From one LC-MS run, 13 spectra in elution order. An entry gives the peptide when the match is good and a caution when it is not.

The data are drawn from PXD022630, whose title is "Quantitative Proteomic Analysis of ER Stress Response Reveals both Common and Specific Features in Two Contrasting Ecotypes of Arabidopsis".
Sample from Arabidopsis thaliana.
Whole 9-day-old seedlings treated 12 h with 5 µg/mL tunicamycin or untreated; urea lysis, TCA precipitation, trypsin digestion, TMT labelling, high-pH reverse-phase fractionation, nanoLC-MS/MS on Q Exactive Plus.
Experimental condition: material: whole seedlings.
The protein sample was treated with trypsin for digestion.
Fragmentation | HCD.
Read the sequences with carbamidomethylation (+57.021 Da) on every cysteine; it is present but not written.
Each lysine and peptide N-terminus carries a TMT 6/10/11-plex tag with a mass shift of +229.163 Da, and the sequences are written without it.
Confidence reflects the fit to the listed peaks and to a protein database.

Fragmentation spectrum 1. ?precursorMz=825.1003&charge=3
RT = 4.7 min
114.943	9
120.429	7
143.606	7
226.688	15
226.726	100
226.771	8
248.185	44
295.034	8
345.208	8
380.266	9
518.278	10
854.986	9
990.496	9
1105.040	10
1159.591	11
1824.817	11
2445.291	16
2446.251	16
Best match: unassigned

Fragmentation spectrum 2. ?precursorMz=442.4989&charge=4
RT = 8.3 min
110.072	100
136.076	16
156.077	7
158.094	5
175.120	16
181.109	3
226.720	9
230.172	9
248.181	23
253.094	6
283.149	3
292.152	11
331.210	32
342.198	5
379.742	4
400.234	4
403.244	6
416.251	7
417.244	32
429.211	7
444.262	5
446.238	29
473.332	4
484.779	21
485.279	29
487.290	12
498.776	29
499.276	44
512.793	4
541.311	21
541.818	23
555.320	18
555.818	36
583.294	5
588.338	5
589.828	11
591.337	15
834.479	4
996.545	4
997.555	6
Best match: QERHVSFRHWR
Match probability: 65%
Peak identities:
immonium H	110.072
y1-NH3	158.094
y1	175.120
y2^2+	181.109
tag ion	230.172
y7-H2O^2+	485.279
b2	487.290

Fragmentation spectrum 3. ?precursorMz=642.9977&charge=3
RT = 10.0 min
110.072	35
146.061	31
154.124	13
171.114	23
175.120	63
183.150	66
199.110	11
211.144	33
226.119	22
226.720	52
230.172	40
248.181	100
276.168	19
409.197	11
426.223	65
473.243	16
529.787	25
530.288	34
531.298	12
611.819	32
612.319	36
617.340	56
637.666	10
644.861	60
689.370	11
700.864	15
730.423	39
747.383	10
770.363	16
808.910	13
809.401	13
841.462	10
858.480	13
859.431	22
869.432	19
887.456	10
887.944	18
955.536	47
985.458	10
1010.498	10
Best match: no reliable match

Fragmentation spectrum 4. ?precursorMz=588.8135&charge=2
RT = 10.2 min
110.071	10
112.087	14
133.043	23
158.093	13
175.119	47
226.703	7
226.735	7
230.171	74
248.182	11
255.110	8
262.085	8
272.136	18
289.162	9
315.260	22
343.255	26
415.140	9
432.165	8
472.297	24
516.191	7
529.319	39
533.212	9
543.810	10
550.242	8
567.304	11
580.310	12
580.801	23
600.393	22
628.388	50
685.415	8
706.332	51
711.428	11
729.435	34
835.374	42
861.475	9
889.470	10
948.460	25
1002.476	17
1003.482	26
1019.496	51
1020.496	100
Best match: unassigned
Seems to contain ions of: LEGVTCNR [z=2] - y1 175.119, y2 289.162, b2 472.297, b3 529.319, y4 550.242, b4 628.388, y6 706.332, b5 729.435, y7 835.374, b6 889.470

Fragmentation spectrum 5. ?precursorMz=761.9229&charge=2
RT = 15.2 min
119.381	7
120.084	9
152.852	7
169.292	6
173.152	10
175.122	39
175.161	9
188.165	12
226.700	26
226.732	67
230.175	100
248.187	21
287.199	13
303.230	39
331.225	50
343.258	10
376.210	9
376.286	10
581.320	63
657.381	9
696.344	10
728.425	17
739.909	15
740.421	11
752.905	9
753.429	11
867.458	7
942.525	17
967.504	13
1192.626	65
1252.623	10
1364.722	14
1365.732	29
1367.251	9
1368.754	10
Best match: TPQTAVDTSFAR
Match probability: 95%
Formula: C63[13C]4H108N17[15N]O22; Mass error: +21.2 ppm; Protein match: Rhodanese domain-containing protein (AXX17_At1g18750, A0A178W209); Location: 360-371; Residues whose order the peaks leave open: P2-Q3, T8-A11
Peak identities:
immonium F	120.084
y1	175.122
tag ion	230.175
a1	303.230
b1	331.225
y3-NH3	376.210
y5	581.320
b4	657.381
y6	696.344
b5	728.425
prec-H2O^2+	752.905
b7	942.525
y9	967.504
y11	1192.626

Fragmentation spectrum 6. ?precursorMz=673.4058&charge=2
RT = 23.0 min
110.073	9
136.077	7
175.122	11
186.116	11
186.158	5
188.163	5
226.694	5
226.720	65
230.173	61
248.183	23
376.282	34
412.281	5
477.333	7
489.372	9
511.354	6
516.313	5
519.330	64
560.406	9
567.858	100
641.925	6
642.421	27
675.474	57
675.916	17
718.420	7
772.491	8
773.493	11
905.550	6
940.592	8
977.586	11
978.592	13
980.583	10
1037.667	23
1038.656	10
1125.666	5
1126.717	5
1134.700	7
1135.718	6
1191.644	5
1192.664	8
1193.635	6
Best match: no peptide assigned

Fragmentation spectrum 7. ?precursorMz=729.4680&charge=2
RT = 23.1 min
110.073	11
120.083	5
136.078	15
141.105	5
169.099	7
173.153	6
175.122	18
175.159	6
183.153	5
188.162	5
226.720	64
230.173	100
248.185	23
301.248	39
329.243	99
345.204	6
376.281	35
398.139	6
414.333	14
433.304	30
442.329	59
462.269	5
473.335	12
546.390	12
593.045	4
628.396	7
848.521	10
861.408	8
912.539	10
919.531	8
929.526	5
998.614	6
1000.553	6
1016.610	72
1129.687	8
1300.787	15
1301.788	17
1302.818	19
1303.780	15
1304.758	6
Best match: VIPAGSSAIGK
Match probability: 98%
Formula: C60[13C]8H118N14[15N]2O18; Mass error: +13.4 ppm; Residues whose order the peaks leave open: P3-A4, G5-A8
Peak identities:
int(PA-CO)	141.105
int(PA)	169.099
tag ion	230.173
a1	301.248
b1	329.243
y1	376.281
a2	414.333
y2	433.304
b2	442.329
y3	546.390
y7	848.521
b8	912.539
y9	1016.610
y10	1129.687

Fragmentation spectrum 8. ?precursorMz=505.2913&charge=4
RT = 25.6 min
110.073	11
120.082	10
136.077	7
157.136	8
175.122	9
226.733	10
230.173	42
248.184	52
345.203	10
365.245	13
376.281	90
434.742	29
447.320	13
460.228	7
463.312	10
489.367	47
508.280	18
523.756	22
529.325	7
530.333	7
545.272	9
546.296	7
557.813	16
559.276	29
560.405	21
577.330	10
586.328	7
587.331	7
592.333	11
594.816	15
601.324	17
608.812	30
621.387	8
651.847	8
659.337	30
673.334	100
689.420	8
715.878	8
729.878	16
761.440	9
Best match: DDATREEAVELALK
Match probability: 98%
Formula: C81[13C]8H150N20[15N]2O30; Mass error: +13.0 ppm; Protein match: Proteasome subunit alpha type-4-A (PAC1, O81148); Location: 181-194; Residues whose order the peaks leave open: A3-E7
Peak identities:
tag ion	230.173
b1	345.203
y1	376.281
b2	460.228
y2	489.367
b7^2+	523.756
b8^2+	559.276
y3	560.405
b9^2+	608.812
b10^2+	673.334
b11^2+	729.878

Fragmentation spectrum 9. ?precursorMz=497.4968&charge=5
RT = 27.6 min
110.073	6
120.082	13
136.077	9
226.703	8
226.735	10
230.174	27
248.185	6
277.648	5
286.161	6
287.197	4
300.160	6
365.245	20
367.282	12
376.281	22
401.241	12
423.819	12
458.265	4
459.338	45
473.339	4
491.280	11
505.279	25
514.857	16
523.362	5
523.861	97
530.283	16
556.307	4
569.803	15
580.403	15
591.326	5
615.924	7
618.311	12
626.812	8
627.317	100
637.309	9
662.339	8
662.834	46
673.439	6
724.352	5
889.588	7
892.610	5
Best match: RFAAEQASM(+15.99)SVDVIKK
Match probability: 75%
Peak identities:
immonium F	120.082
tag ion	230.174
y2^2+	367.282
y1	376.281
y3^2+	423.819
b6-NH3^2+	458.265
y6^2+	580.403
b10^2+	662.834

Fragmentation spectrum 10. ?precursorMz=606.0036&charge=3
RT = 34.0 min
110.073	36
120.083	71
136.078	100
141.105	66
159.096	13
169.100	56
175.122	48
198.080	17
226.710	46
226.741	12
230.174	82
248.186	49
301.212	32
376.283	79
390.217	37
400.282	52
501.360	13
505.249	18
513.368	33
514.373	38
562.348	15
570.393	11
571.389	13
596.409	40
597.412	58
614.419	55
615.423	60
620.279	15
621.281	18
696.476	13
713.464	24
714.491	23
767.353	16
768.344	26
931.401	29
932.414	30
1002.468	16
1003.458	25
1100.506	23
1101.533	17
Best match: no peptide assigned

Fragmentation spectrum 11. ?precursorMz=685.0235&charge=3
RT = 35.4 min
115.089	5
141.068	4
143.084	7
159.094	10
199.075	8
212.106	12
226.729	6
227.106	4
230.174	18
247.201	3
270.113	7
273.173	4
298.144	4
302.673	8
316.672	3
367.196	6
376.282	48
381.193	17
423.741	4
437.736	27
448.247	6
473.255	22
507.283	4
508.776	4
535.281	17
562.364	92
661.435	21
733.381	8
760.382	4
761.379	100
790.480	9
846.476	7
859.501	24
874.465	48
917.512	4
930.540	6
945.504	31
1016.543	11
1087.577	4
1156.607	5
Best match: no peptide assigned

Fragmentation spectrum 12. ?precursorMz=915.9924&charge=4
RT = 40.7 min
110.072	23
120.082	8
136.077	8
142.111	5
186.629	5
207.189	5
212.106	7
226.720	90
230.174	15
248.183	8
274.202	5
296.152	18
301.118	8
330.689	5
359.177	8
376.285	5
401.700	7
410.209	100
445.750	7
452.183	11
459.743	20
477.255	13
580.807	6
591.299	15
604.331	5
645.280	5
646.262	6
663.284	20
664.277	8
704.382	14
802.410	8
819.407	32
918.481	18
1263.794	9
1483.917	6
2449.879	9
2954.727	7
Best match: unknown

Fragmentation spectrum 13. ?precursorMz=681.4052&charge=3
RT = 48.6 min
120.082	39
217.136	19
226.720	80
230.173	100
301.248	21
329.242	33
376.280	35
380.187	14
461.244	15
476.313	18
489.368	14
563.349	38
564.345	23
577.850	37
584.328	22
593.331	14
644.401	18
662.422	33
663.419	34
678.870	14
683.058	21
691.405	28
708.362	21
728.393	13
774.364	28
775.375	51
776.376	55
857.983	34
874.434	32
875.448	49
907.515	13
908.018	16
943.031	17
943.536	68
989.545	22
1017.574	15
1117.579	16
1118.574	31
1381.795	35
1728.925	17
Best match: unidentified